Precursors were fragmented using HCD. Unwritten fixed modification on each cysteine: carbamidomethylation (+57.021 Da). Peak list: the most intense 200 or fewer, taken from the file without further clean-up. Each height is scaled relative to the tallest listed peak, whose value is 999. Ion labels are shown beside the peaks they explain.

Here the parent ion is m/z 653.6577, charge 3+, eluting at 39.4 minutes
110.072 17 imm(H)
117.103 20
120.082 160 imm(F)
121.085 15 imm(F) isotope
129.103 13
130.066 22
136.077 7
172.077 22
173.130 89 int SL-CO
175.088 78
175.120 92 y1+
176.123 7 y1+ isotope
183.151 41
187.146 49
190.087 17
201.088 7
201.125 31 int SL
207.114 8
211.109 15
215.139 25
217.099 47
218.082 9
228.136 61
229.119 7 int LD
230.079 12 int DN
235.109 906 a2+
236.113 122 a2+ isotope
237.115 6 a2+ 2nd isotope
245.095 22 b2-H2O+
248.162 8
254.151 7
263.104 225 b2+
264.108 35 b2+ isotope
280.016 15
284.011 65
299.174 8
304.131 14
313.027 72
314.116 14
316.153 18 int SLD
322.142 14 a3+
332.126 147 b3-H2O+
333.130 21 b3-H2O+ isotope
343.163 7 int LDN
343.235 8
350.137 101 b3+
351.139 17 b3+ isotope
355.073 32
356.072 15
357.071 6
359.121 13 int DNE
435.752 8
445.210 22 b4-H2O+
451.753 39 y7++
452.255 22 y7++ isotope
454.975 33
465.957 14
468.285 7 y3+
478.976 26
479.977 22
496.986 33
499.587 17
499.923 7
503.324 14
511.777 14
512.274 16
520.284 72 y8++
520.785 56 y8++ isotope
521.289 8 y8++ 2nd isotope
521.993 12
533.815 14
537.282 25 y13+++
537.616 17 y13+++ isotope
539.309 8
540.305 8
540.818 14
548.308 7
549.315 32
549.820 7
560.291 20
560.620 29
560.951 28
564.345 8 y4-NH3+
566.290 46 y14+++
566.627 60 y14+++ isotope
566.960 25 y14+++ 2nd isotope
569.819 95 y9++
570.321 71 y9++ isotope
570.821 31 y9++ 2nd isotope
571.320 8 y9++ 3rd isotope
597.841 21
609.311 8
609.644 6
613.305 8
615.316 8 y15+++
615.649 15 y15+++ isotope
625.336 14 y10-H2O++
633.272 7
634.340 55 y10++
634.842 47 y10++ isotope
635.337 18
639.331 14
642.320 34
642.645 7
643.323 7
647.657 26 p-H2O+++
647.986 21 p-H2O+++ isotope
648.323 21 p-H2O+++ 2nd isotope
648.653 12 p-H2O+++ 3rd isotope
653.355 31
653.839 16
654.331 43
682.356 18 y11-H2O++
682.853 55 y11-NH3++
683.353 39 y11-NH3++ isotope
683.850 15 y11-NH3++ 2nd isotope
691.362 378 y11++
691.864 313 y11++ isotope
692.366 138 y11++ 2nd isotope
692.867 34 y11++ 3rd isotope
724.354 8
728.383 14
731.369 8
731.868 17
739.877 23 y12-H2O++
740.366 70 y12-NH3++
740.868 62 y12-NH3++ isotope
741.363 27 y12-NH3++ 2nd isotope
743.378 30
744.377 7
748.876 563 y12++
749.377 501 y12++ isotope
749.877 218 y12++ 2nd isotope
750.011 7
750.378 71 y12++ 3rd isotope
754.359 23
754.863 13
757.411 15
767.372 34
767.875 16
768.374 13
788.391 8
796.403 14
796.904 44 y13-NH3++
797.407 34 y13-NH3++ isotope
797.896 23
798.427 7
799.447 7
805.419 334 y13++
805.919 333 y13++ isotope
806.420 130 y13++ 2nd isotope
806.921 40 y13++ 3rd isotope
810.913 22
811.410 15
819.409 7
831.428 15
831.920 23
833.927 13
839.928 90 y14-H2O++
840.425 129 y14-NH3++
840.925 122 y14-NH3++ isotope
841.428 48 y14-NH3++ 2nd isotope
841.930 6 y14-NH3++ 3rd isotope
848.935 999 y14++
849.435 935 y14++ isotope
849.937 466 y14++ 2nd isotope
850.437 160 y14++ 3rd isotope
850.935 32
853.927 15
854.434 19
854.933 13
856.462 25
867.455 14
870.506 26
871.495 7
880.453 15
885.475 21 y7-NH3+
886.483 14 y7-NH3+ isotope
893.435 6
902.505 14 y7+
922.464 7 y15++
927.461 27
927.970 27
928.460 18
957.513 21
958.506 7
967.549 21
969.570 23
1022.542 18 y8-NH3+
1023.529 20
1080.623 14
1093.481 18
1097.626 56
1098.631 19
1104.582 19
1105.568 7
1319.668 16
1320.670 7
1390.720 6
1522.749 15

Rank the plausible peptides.
DFSLDNEVHSSFIHRR
Reliability: very strong